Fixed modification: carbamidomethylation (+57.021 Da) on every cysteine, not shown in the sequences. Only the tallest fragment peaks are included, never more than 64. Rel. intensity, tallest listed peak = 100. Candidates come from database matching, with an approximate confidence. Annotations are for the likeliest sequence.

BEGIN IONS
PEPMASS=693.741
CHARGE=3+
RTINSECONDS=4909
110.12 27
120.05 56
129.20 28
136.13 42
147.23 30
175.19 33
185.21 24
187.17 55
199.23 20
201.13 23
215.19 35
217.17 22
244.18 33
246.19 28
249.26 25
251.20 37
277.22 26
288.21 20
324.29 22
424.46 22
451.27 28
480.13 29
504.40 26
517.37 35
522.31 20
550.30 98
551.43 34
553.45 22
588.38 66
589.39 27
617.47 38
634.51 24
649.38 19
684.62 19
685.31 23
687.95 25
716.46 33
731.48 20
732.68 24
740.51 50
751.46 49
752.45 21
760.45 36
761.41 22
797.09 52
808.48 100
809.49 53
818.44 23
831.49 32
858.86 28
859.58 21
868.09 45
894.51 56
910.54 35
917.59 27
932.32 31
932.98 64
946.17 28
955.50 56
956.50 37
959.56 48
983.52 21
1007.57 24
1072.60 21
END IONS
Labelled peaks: {"147.23": "y1+ +K", "246.19": "y2+ +V", "894.51": "y8+", "1007.57": "y9+ +I", "617.47": "b5+", "716.46": "b6+ +V", "831.49": "b7+ +D", "959.56": "b8+ +Q", "1072.60": "b9+ +L", "818.44": "b14++", "868.09": "b15++ +V", "917.59": "b16++ +V", "129.20": "a1+ or y1-H2O+", "504.40": "b4+ or y9++", "687.95": "precursor-H2O+++", "110.12": "Imm-H", "136.13": "Imm-Y"}
Candidate peptides:
1. RYALLVDQLIGQHQVVVK | 99%
Formula: C95H159N27O25; Intensity explained: 25%; Cleavages seen: 10 of 17; Residues whose order the peaks leave open: R1-L5, G11-Q14

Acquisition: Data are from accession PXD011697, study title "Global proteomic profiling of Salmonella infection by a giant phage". Conditions of this sample: organism: Salmonella enterica serovar Typhimurium; material: cells; medium: M9CA medium with glucose. Proteolysis: trypsin. Acquired on Orbitrap Fusion Lumos. Fragment tolerance: 0.5 m/z.